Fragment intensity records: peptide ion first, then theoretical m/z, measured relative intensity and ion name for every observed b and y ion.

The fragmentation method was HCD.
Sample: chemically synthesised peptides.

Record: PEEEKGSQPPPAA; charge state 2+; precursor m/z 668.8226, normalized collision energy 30
peak(227.103, 17) b2
peak(258.145, 26) y3
peak(355.198, 60) y4
peak(356.145, 8) b3
peak(452.250, 100) y5
peak(485.188, 8) b4
peak(491.727, 16) b9 2+
peak(540.254, 22) b10 2+
peak(588.780, 8) b11 2+
peak(613.283, 9) b5
peak(624.299, 8) b12 2+
peak(670.304, 3) b6
peak(724.362, 2) y8
peak(757.336, 8) b7
peak(885.395, 53) b8
peak(981.500, 2) y10
peak(982.448, 17) b9
peak(1079.500, 6) b10
peak(1110.543, 8) y11
peak(1239.585, 4) y12

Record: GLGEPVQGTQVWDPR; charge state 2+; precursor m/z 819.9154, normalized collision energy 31
peak(171.113, 5) b2
peak(175.119, 8) y1
peak(228.134, 11) b3
peak(272.172, 100) y2
peak(357.177, 3) b4
peak(387.199, 2) y3
peak(553.298, 2) b6
peak(573.278, 4) y4
peak(641.831, 6) y11 2+
peak(672.346, 2) y5
peak(681.357, 3) b7
peak(800.405, 3) y6
peak(901.453, 3) y7
peak(958.474, 14) y8
peak(1086.533, 10) y9
peak(1185.601, 4) y10
peak(1282.654, 16) y11

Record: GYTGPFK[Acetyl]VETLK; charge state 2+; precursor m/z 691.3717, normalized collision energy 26
peak(147.113, 9) y1
peak(221.092, 32) b2
peak(260.197, 5) y2
peak(322.140, 18) b3
peak(361.245, 11) y3
peak(379.161, 4) b4
peak(453.768, 2) y7 2+
peak(490.287, 17) y4
peak(502.295, 100) y8 2+
peak(530.805, 63) y9 2+
peak(581.329, 88) y10 2+
peak(589.356, 26) y5
peak(662.861, 4) y11 2+
peak(759.461, 18) y6
peak(793.388, 3) b7
peak(892.456, 2) b8
peak(906.529, 13) y7
peak(1003.582, 63) y8
peak(1060.604, 71) y9
peak(1161.651, 30) y10

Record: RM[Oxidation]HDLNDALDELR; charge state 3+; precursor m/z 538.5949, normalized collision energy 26
peak(175.119, 4) y1
peak(221.105, 3) b3 2+
peak(278.618, 37) b4 2+
peak(288.203, 17) y2
peak(304.144, 1) b2
peak(323.182, 3) y5 2+
peak(335.160, 28) b5 2+
peak(392.182, 31) b6 2+
peak(417.246, 13) y3
peak(449.695, 100) b7 2+
peak(473.235, 2) y8 2+
peak(485.214, 61) b8 2+
peak(529.777, 5) y9 2+
peak(532.273, 63) y4
peak(541.756, 8) b9 2+
peak(556.230, 20) b4
peak(599.269, 11) b10 2+
peak(645.357, 59) y5
peak(663.791, 5) b11 2+
peak(669.314, 8) b5
peak(716.394, 33) y6
peak(720.333, 2) b12 2+
peak(783.357, 4) b6
peak(831.421, 27) y7
peak(898.384, 3) b7
peak(945.464, 27) y8
peak(969.421, 7) b8
peak(1058.548, 4) y9
peak(1173.575, 2) y10

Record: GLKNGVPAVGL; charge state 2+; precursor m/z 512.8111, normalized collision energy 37
peak(132.102, 62) y1
peak(171.113, 15) b2
peak(189.123, 100) y2
peak(285.174, 2) b6 2+
peak(288.192, 21) y3
peak(299.208, 6) b3
peak(333.700, 15) b7 2+
peak(359.229, 3) y4
peak(369.219, 3) b8 2+
peak(413.251, 9) b4
peak(456.282, 38) y5
peak(470.272, 9) b5
peak(569.341, 56) b6
peak(612.372, 1) y7
peak(666.393, 8) b7
peak(737.430, 52) b8
peak(836.499, 8) b9
peak(854.509, 3) y9
peak(893.520, 4) b10

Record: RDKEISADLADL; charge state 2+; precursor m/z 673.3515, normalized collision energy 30
peak(132.102, 31) y1
peak(247.129, 36) y2
peak(272.135, 4) b2
peak(318.166, 7) y3
peak(365.198, 4) b6 2+
peak(400.230, 4) b3
peak(400.717, 10) b7 2+
peak(431.250, 4) y4
peak(458.230, 74) b8 2+
peak(514.772, 38) b9 2+
peak(529.273, 16) b4
peak(550.291, 24) b10 2+
peak(607.804, 100) b11 2+
peak(617.314, 4) y6
peak(642.357, 25) b5
peak(729.389, 6) b6
peak(800.426, 17) b7
peak(915.453, 41) b8
peak(1028.537, 13) b9
peak(1099.574, 17) b10
peak(1214.601, 10) b11

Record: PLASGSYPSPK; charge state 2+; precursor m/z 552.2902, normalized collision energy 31
peak(147.113, 9) y1
peak(211.144, 48) b2
peak(244.166, 17) y2
peak(282.181, 17) b3
peak(369.213, 5) b4
peak(428.250, 23) y4
peak(591.314, 5) y5
peak(678.346, 3) y6
peak(735.367, 15) y7
peak(822.399, 42) y8
peak(860.415, 2) b9
peak(893.436, 100) y9
peak(1006.520, 32) y10

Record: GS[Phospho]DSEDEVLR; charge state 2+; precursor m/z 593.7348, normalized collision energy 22
peak(175.119, 46) y1
peak(225.027, 9) b2
peak(288.203, 53) y2
peak(340.054, 4) b3
peak(387.271, 37) y3
peak(424.211, 4) y7 2+
peak(427.086, 5) b4
peak(481.725, 7) y8 2+
peak(516.314, 43) y4
peak(556.129, 3) b5
peak(631.341, 100) y5
peak(671.156, 2) b6
peak(760.384, 59) y6
peak(847.416, 73) y7
peak(899.267, 3) b8
peak(962.443, 23) y8
peak(1012.351, 3) b9

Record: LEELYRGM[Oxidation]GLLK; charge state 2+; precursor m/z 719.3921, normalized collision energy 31
peak(147.113, 100) y1
peak(243.134, 80) b2
peak(260.197, 73) y2
peak(372.177, 40) b3
peak(430.302, 13) y4
peak(533.255, 13) b9 2+
peak(598.329, 33) y10 2+
peak(634.359, 13) y6
peak(662.850, 20) y11 2+
peak(804.425, 13) b6
peak(953.524, 20) y8
peak(1065.503, 33) b9
peak(1178.587, 67) b10
peak(1195.650, 20) y10
peak(1291.672, 53) b11

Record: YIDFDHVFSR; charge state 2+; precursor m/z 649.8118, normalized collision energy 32
peak(175.119, 11) y1
peak(262.151, 9) y2
peak(277.155, 21) b2
peak(323.177, 14) y5 2+
peak(380.690, 6) y6 2+
peak(392.182, 19) b3
peak(409.219, 23) y3
peak(454.225, 15) y7 2+
peak(508.288, 20) y4
peak(511.738, 38) y8 2+
peak(568.280, 22) y9 2+
peak(645.347, 54) y5
peak(760.374, 25) y6
peak(791.336, 5) b6
peak(890.404, 3) b7
peak(907.442, 25) y7
peak(1022.469, 100) y8
peak(1037.473, 2) b8
peak(1135.553, 7) y9